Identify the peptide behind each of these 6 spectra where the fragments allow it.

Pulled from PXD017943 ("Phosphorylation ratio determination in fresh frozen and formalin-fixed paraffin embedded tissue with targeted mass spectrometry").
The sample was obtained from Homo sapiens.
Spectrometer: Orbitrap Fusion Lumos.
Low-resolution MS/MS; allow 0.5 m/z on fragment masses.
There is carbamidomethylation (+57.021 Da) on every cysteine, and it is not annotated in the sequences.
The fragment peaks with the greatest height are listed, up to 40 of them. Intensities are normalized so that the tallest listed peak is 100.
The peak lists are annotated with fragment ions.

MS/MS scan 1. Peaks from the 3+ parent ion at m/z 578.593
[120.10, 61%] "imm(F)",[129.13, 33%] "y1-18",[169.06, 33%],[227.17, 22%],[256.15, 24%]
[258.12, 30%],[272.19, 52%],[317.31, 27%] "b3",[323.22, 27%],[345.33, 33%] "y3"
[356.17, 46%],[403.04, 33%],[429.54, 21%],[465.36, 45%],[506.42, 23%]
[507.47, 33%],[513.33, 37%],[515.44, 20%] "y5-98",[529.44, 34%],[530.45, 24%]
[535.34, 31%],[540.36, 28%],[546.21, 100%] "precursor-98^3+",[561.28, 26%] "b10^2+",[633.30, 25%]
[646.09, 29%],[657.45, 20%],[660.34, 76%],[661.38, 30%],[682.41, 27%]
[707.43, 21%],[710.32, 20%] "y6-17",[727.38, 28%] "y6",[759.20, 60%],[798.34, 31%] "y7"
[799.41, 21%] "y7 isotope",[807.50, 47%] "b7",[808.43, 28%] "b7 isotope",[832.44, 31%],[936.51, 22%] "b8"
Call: KSTVEDFEANTS(+79.97)PTK
Certainty: 0.90
Next best: KSTVEDFEANT(+79.97)SPTK [0.05]
Positional isomers that this scan does not fully resolve.
Elemental formula: C70H113N18O31P
Protein: Protein FAM171B (FAM171B, Q6P995)

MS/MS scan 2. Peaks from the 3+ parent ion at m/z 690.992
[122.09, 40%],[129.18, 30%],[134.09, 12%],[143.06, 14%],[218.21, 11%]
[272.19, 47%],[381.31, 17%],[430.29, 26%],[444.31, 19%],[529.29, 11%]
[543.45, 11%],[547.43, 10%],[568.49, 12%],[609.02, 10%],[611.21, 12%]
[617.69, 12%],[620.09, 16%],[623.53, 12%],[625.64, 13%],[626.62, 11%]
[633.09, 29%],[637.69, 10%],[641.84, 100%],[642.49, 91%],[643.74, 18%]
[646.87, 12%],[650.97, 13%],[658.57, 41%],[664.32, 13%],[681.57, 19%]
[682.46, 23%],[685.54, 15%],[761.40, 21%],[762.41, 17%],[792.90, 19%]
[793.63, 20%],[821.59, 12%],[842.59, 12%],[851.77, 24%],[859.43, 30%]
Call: no reliable match

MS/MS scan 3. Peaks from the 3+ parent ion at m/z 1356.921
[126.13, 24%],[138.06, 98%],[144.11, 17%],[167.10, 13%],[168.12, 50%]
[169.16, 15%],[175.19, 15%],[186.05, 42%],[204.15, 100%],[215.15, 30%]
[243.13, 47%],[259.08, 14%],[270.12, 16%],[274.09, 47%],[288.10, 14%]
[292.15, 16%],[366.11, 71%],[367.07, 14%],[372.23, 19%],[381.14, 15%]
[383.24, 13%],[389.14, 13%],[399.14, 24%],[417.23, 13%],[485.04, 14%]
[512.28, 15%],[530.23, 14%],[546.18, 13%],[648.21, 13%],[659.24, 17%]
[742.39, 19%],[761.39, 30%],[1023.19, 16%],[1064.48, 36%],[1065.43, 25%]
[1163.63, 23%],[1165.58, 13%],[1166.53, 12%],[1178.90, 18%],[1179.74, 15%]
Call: unassigned

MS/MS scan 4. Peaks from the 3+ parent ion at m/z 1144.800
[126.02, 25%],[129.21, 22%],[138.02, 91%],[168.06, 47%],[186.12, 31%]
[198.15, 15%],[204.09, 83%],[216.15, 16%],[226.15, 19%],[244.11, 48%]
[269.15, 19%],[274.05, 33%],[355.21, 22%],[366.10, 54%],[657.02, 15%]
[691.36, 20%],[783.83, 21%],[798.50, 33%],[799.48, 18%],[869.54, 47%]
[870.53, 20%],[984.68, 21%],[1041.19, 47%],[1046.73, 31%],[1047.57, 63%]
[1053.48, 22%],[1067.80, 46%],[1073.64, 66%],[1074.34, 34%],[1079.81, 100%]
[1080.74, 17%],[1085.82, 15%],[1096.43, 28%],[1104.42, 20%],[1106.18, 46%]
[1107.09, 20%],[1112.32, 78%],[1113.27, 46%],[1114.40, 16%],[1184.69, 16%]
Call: not identified

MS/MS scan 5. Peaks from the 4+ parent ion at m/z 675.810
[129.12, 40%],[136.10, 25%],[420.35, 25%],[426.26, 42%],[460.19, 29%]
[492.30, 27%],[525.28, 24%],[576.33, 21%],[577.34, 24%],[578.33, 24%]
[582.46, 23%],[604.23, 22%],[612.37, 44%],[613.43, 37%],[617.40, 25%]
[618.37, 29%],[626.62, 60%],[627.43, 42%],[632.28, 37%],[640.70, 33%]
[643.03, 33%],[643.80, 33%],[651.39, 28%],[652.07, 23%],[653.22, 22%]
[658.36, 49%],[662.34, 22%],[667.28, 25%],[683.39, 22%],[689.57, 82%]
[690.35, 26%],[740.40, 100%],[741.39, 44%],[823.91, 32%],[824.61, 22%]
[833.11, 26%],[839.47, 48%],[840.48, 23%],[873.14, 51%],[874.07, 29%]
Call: not identified

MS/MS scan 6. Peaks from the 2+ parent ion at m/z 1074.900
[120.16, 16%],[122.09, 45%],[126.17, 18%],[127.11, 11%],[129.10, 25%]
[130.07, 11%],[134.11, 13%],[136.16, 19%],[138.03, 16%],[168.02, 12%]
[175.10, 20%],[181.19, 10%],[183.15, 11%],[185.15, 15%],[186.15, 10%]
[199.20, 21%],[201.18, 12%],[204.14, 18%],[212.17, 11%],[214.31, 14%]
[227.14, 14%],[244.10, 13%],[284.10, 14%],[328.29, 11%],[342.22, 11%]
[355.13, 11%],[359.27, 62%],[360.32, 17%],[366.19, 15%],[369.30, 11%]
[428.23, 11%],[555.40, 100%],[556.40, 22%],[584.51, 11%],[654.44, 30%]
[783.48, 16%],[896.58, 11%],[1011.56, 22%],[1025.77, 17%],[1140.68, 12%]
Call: none found